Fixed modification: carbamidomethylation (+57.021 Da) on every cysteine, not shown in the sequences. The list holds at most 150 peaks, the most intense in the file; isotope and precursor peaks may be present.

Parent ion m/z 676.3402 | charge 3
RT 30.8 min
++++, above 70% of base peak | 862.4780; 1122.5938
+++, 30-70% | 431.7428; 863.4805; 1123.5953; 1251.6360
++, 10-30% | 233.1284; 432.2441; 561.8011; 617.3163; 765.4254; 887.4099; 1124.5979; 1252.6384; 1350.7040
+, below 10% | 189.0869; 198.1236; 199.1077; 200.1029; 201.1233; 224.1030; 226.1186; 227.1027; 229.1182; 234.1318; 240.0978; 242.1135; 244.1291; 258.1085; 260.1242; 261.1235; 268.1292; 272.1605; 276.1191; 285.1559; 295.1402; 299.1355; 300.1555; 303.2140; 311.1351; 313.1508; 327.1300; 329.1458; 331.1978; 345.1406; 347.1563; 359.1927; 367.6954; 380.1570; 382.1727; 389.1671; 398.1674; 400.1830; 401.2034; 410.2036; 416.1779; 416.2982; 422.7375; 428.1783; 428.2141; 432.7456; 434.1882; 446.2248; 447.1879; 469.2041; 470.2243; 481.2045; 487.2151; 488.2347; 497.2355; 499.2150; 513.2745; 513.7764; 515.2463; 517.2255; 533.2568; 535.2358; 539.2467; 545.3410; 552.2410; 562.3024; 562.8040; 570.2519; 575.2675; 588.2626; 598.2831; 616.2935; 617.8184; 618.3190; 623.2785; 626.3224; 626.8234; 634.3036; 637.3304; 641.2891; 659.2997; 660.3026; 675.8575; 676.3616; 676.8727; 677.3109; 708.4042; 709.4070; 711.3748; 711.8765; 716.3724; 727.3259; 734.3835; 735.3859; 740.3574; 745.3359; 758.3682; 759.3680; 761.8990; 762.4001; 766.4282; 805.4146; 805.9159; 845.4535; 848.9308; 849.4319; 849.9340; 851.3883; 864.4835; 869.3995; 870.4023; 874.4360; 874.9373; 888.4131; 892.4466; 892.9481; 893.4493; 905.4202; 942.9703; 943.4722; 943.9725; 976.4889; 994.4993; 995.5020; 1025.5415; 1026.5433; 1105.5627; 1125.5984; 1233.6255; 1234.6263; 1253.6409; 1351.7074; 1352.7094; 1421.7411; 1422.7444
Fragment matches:
1122.59  y9
862.48  y7
1123.60  y9 iso1
431.74  y7 2+
863.48  y7 iso1
1251.64  y10
1252.64  y10 iso1
432.24  y7 2+ iso1
233.13  internal PY-CO
561.80  y9 2+
765.43  y6
617.32  y10-H2O 2+
1124.60  y9 iso2
1350.70  y11
887.41  b10-H2O
562.30  internal YELR
244.13  b3
1025.54  y8
659.30  b8-H2O
261.12  internal PY
1351.71  y11 iso1
617.82  y10-H2O 2+ iso1
848.93  y15 2+
864.48  y7 iso2
849.43  y15 2+ iso1
892.45  y16 2+
242.11  internal ATS-H2O
892.95  y16 2+ iso1
313.15  b4-H2O
416.30  y3
758.37  b9-H2O
943.47  y17 2+ iso1
805.41  y14 2+
258.11  internal TSS-H2O
711.37  y12 2+
942.97  y17 2+
766.43  y6 iso1
761.90  y13 2+
1233.63  y10-H2O
199.11  internal EP-CO
189.09  internal TS
226.12  b3-H2O
708.40  y5
1253.64  y10 iso2
229.12  internal VE
1421.74  y12
347.16  internal ATSS
805.92  y14 2+ iso1
545.34  y4
1026.54  y8 iso1
762.40  y13 2+ iso1
626.32  y10 2+
260.12  internal ATS
845.45  y7-NH3
888.41  b10-H2O iso1
1234.63  y10-H2O iso1
400.18  b5-H2O
1422.74  y12 iso1
272.16  internal TAV
711.88  y12 2+ iso1
513.27  y8 2+
588.26  b7-H2O
432.75  y7 2+ iso2
626.82  y10 2+ iso1
359.19  internal STAV
1105.56  y9-NH3
893.45  y16 2+ iso2
660.30  b8-H2O iso1
943.97  y17 2+ iso2
401.20  internal TAVE
905.42  b10
201.12  internal VE-CO
849.93  y15 2+ iso2
716.37  internal PGYELR
234.13  internal PY-CO iso1
481.20  internal YPGY
1352.71  y11 iso2
513.78  y8 2+ iso1
618.32  y10-H2O 2+ iso2
300.16  internal AVE
759.37  b9-H2O iso1
447.19  internal PGYE
303.21  y2
1125.60  y9 iso3
227.10  internal EP
276.12  internal TSS
709.41  y5 iso1
487.22  b6-H2O
422.74  y7-H2O 2+
Leading candidate: AATSSSTAVEPYPGYELRK
How sure: 0.99
Modified residues: none | Elemental formula: C89H139N23O31 | Monoisotopic mass: 2026.0007 Da | Precursor mass error: -1.0 ppm | Species: Chaetomium thermophilum | Neutral mass: 2025.999 Da | Residues whose order the peaks leave open: R18-K19

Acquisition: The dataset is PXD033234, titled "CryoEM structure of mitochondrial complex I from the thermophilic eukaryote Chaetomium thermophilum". The sample analysed here came from Thermochaetoides thermophila. The enzyme used for digestion was trypsin. Tandem mass spectra were obtained on Orbitrap Fusion Lumos by means of HCD fragmentation.